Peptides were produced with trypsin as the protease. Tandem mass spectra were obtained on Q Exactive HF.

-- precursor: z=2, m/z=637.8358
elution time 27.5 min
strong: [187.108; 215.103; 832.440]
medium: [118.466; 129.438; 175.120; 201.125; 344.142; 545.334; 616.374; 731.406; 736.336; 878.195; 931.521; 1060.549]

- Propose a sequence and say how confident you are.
  DVEVTDATVVAR
Estimated probability: 0.99

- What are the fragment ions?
  * 175.120 = y1
* 545.334 = y5
* 616.374 = y6
* 731.406 = y7
* 832.440 = y8
* 931.521 = y9
* 1060.549 = y10
* 215.103 = b2
* 344.142 = b3
* 187.108 = a2